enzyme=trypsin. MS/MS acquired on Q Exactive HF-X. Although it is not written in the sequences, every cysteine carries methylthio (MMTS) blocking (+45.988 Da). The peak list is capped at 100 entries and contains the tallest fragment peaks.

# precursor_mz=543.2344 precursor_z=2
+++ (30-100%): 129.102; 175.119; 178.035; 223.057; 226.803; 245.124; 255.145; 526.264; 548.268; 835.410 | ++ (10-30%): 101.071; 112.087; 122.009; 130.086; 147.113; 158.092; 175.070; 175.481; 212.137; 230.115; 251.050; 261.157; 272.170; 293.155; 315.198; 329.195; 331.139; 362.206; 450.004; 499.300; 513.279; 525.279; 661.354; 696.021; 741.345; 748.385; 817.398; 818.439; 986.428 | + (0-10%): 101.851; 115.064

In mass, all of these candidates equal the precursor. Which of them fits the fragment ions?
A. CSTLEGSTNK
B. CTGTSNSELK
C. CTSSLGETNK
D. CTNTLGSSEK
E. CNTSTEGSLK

C; CTSSLGETNK.

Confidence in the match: firm
Assigned peaks: 122.01 (a1+) | 129.10 (y1-H2O+) | 130.09 (y1-NH3+) | 147.11 (y1+) | 223.06 (a2+) | 251.05 (b2+) | 261.16 (y2+) | 362.21 (y3+) | 548.27 (y5+) | 661.35 (y6+) | 748.39 (y7+) | 817.40 (y8-H2O+) | 835.41 (y8+)